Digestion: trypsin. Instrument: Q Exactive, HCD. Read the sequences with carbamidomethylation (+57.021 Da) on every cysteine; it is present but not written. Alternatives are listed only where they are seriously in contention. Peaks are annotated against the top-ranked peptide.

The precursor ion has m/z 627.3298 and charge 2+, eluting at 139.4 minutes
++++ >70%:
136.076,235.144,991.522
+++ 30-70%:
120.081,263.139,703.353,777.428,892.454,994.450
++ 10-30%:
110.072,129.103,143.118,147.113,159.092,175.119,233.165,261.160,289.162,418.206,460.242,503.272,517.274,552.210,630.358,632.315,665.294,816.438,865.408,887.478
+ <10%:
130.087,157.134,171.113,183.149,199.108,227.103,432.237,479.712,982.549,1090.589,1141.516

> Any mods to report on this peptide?
No modification to report.

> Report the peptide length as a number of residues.
It has 10 residues.

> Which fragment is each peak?
y1 175.119
y2 289.162
y3 418.206
y4 517.274
y5 630.358
y6 777.428
y7 892.454
y8 991.522
y9 1090.589
b2 263.139
a2 235.144
internal FL-CO 233.165
internal FL 261.160
imm(F) 120.081
imm(Y) 136.076

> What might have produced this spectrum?
YVVDFLVENR (prob. 99%)

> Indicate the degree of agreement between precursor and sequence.
Since the calculated m/z is 627.3299, the error works out to -0.1 ppm.

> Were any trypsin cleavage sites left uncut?
Missed sites: 0.

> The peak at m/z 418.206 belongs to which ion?
m/z 418.206 is identified as y3, representing the last 3 residues (ENR), charge 1+.

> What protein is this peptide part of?
Translation initiation factor eIF2B subunit gamma (EIF2B3, A0A8V1A9P4, Gallus gallus), residues 251 to 260 (other genes whose proteins hold it: 1).